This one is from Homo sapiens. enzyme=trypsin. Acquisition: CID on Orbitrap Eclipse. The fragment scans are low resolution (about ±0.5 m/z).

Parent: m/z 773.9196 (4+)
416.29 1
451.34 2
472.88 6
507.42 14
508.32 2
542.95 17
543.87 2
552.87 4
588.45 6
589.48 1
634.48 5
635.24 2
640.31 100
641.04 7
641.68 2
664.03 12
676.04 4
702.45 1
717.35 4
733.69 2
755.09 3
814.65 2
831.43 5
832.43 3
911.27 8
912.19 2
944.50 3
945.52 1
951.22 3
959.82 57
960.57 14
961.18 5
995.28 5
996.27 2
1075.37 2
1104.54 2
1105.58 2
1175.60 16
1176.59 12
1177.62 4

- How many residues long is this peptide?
  It contains 19 residues.

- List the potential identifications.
  (+304.21)-YYAELC(+57.02)APPGNSDPEQLK(+304.21)K(+304.21)
Posterior probability: 0.99

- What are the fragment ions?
    451.34 y1 +K(+304.21)
  676.04 y6^2
  733.69 y7^2 +D
  911.27 y11^2
  959.82 y12^2 +P
  640.31 y12^3
  995.28 y13^2 +A
  664.03 y13^3
  1075.37 y14^2 +C(+57.02)
  717.35 y14^3
  831.43 b4
  944.50 b5 +L
  1104.54 b6 +C(+57.02)
  1175.60 b7 +A
  832.43 b4 isotope
  945.52 b5 isotope
  1105.58 b6 isotope
  1176.59 b7 isotope

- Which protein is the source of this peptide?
  Phosphopentomutase (PGM2, Q96G03), residues 568 to 586.